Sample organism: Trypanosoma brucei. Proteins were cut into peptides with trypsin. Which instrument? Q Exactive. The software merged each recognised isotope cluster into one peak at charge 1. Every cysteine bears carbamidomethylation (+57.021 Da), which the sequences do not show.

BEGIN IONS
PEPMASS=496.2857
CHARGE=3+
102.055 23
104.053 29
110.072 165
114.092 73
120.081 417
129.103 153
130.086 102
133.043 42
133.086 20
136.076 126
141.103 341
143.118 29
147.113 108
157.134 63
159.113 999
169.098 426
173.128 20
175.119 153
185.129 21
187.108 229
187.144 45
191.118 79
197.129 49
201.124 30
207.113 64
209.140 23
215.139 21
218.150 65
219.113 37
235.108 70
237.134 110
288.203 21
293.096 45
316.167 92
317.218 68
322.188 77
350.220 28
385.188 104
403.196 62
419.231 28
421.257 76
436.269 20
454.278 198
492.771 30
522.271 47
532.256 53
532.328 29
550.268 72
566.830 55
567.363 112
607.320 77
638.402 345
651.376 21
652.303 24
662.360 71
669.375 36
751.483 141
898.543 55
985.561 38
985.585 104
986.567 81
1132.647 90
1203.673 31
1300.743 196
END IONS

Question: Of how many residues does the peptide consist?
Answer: It has 14 residues.

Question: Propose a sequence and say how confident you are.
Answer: SVPAFSFLAIHVAK
Confidence: 0.99

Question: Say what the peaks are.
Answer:
m/z 147.11: y1
m/z 218.15: y2
m/z 317.22: y3
m/z 159.11: y3 2+
m/z 454.28: y4
m/z 567.36: y5
m/z 638.40: y6
m/z 751.48: y7
m/z 898.54: y8
m/z 985.59: y9
m/z 1132.65: y10
m/z 566.83: y10 2+
m/z 1300.74: y12
m/z 187.11: b2
m/z 129.10: y1-H2O
m/z 130.09: y1-NH3
m/z 201.12: y2-NH3
m/z 436.27: y4-H2O
m/z 169.10: b2-H2O
m/z 157.13: int. LA-CO
m/z 185.13: int. LA
m/z 191.12: int. AF-CO
m/z 197.13: int. VP
m/z 207.11: int. FS-CO
m/z 209.14: int. HV-CO
m/z 219.11: int. AF
m/z 235.11: int. FS
m/z 237.13: int. HV
m/z 316.17: int. PAF
m/z 322.19: int. AIH
m/z 350.22: int. IHV
m/z 403.20: int. PAFS
m/z 419.23: int. SFLA
m/z 421.26: int. AIHV
m/z 550.27: int. PAFSF
m/z 110.07: immonium H
m/z 120.08: immonium F

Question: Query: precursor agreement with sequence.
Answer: With a calculated m/z of 496.2854, the error comes to +0.6 ppm.

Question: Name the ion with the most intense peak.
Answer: The ion y3 2+ accounts for m/z 159.113: the last 3 residues (VAK), charge 2+.